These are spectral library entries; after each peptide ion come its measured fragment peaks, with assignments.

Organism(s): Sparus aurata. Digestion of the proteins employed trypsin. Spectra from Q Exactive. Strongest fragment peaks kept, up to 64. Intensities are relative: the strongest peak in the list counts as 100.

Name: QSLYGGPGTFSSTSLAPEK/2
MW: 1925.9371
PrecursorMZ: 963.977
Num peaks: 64
133.042 18
136.075 75 Imm-Y
138.054 15
144.332 14
147.112 45 y(1)
155.081 12 int(GP)
169.096 11 int(AP)
173.128 11 int(SL-CO)
175.118 28
185.091 16
185.164 21
188.102 10 a(2)
196.454 17
198.086 17 b(2)-H2O
199.070 14 b(2)-NH3
201.122 13 int(SL)
203.102 13
204.086 13
205.063 14
212.102 10 int(GGP)
216.097 43 b(2)
227.102 17 int(PE)
228.133 14
242.149 10
258.143 12 y(2)-H2O
260.105 10
276.100 9
282.898 15
294.144 10
311.170 28 b(3)-H2O
329.181 51 b(3)
348.154 15
366.164 10
373.206 100 y(3)
442.009 11
444.243 32 y(4)
446.238 10
475.217 10 b(4)-NH3
569.272 12
632.295 10
661.330 15 y(13)^2
738.428 26
785.797 17
919.472 23 y(9)
931.446 11
954.967 29 precursor-H2O^2
994.464 10
1066.537 25 y(10)
1087.571 15
1095.509 33 b(11)
1249.073 10
1253.611 22
1301.643 11
1321.663 46 y(13)
1378.679 17 y(14)
1379.677 20 y(14) M+1
1435.698 51 y(15)
1449.724 11
1489.685 13
1537.722 10 b(16)-NH3
1598.768 14 y(16)
1599.761 19 y(16) M+1
1768.078 10
1981.401 9
Probability correct: 0.99

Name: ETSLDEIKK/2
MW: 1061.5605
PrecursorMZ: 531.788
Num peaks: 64
74.060 20 Imm-T
84.044 27 Imm-E-H2O
84.081 44 Imm-K-NH3
86.096 100 Imm-L/I
87.055 10
88.039 6 Imm-D
92.613 6
101.071 17
102.055 27 a(1)
104.053 7
110.071 17
120.080 11
129.065 6
129.102 71 y(1)-H2O
130.086 24 y(1)-NH3
136.075 6
140.070 23
147.112 46 y(1)
158.080 7
167.080 6
171.076 8 int(TS-H2O)
173.127 55 int(SL-CO)
175.118 12
183.112 9 int(SL-H2O)
185.091 30
189.086 8 int(TS)
195.075 7
197.127 10
201.122 22 int(SL)
203.101 22 a(2)
212.102 6
213.086 20 b(2)-H2O
215.138 21
225.122 8
229.117 9 int(LD)
231.096 14 b(2)
242.184 9 int(IK)
244.091 11
245.075 14 int(DE)
258.143 8
275.206 32 y(2)
276.153 7
282.107 8
300.117 9 b(3)-H2O
316.149 7 int(SLD)
358.157 7 int(LDE)
373.224 7 y(6)^2
385.206 8
388.289 12 y(3)
413.201 7 b(4)-H2O
416.739 13 y(7)^2
445.190 8 int(SLDE)
467.263 6 y(8)^2
478.213 12
513.772 8
517.331 14 y(4)
522.779 35 precursor-H2O^2
528.226 6 b(5)-H2O
614.346 6 y(5)-H2O
632.357 39 y(5)
696.841 7
745.439 11 y(6)
820.361 12
832.471 27 y(7)
Probability correct: 0.99

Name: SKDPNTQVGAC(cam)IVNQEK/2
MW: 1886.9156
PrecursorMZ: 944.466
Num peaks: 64
130.085 6 y(1)-NH3
144.328 7
144.333 6
147.112 12 y(1)
175.118 12
196.450 14
204.085 12
212.102 15 int(PN)
216.133 19 b(2)
230.112 11 int(TQ)
243.107 8 int(NQ)
258.144 7 y(2)-H2O
272.123 8
276.154 15 y(2)
282.895 10
313.149 19 b(3)-H2O
331.160 42 b(3)
372.149 6 int(NQE)
386.201 10 y(3)-H2O
387.185 10 y(3)-NH3
404.213 8 y(3)
428.176 8 int(DPNT)
441.207 8 int(PNTQ)
442.009 9
518.255 49 y(4)
540.276 12 int(PNTQV)
556.235 9
572.266 6
617.323 29 y(5)
643.302 6 b(6)
655.303 8
695.296 5
730.402 8 y(6)
753.350 6 b(7)-H2O
754.336 7 b(7)-NH3
770.378 11 y(14)-H2O^2
770.875 15 y(14)-NH3^2
771.365 18 b(7)
779.384 56 y(14)^2
785.816 13
828.382 6 y(15)-NH3^2
837.394 6
842.427 6 a(8)
870.429 21 b(8)
878.432 6
890.437 16 y(7)
927.453 7 b(9)
935.948 22 precursor-NH3^2
961.471 9 y(8)
998.481 6 b(10)
1001.459 6 y(9)-NH3
1018.494 100 y(9)
1117.562 46 y(10)
1158.522 7 b(11)
1228.590 12 y(11)-NH3
1245.622 18 y(11)
1271.599 9 b(12)
1346.668 16 y(12)
1370.671 18 b(13)
1460.696 7 y(13)
1540.724 6 y(14)-NH3
1557.761 31 y(14)
1672.783 13 y(15)
1768.173 9
Probability correct: 0.99

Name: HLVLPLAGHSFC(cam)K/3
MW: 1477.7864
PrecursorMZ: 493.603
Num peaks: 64
102.055 9
104.053 8
110.071 84 Imm-H
120.080 93 Imm-F
129.102 100 y(1)-H2O
130.064 11
130.086 25 y(1)-NH3
136.075 29
143.117 11
147.112 39 y(1)
157.133 8
158.092 6
159.091 30
159.112 6
170.059 10
171.112 8
175.118 26
177.101 10
183.148 11
185.164 13
187.107 8
187.143 10
197.127 8
199.179 12
201.122 16
207.112 6
211.143 7
213.159 10
219.112 7
223.154 20 a(2)
229.117 7
230.127 15
231.111 15
235.118 10
246.179 6
248.138 9
251.149 29 b(2)
255.148 9
258.122 8
262.138 8
272.174 24
294.180 7
307.142 8 y(2)
328.112 8
332.206 6 b(3)-H2O
350.217 13 b(3)
361.196 49
446.270 6
463.300 38 b(4)
476.222 7
484.222 7
508.750 15 y(9)^2
541.241 14 y(4)
559.353 10
563.253 18
607.245 7
638.288 12
687.410 29
710.319 19
735.320 8 y(6)
800.499 7
806.357 12 y(7)
809.356 8
1016.492 9 y(9)
Probability correct: 0.99

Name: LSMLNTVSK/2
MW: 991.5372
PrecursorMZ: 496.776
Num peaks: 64
70.065 20
72.081 12 Imm-V
74.060 4 Imm-T
84.045 4
84.081 9 Imm-K-NH3
86.097 100 Imm-L/I
87.055 2 Imm-N
88.039 2
89.071 3
101.071 4
102.055 3
104.053 17 Imm-M
110.071 6
115.086 2
120.080 13
125.107 2
129.065 2
129.102 11 y(1)-H2O
130.086 4 y(1)-NH3
136.075 6
141.101 2
143.081 3
143.117 1
145.096 3
147.076 1
147.112 9 y(1)
155.117 2
157.133 2
169.096 2
173.091 2
173.127 15 a(2)
175.118 4
183.112 2 b(2)-H2O
191.084 2 int(SM-CO)
201.122 13 b(2)
215.138 1
216.097 2 int(NT)
217.136 3
219.079 2 int(SM)
226.117 2
228.133 1 int(LN)
233.127 4
233.163 7
234.143 6 y(2)
240.133 1
248.159 1
261.157 2
262.138 2
311.170 1 int(LNT-H2O)
312.657 4
314.151 2 b(3)-H2O
329.180 2 int(LNT)
333.211 2 y(3)
413.213 1
434.259 2 y(4)
460.221 1 int(MLNT)
548.301 6 y(5)
602.323 1
624.306 5
661.383 8 y(6)
730.379 7
732.398 3
792.423 7 y(7)
879.454 8 y(8)
Probability correct: 0.99